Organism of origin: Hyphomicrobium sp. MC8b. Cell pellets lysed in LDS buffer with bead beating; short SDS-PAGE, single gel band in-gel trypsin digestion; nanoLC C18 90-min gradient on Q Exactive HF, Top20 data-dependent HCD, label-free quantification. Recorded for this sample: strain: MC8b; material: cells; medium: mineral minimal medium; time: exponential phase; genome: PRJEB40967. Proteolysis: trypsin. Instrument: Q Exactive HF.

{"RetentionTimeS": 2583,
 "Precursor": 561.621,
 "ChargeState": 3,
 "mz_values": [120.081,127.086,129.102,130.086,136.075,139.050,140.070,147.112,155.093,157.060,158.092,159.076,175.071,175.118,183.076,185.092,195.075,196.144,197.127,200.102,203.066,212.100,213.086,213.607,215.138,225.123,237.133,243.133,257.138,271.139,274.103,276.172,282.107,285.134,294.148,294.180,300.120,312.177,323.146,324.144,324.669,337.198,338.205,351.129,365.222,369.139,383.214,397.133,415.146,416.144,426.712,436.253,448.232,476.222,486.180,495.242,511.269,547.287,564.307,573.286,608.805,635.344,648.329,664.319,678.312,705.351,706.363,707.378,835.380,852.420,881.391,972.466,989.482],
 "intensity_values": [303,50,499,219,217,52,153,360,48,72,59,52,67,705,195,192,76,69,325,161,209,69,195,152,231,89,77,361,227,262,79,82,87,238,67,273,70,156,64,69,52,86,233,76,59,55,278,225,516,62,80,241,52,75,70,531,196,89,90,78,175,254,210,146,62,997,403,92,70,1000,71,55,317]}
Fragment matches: 120.081 Imm-F, 158.092 y1-17, 175.118 y1, 197.127 a2, 200.102 internal QA, 215.138 internal LE-28, 225.123 b2, 237.133 internal VH, 243.133 internal LE, 257.138 internal HF-28, 285.134 internal HF, 312.177 y2, 323.146 internal GHQ, 324.669 y5^2, 338.205 b3, 383.214 y3, 426.712 y7^2, 495.242 y8^2, 511.269 y4, 573.286 y10^2, 608.805 y11^2, 648.329 y5, 664.319 y12-18^2, 705.351 y6, 852.420 y7, 989.482 y8
Ranked matches:
#1 [Gln->pyro-Glu]-QLLEAGVHFGHQAHR | 99%
Modified residues: cyclisation to pyroglutamate on the N-terminus
Calculated mass: 1681.8437 Da
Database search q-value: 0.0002
Residues whose order the peaks leave open: Q1-L2, G6-V7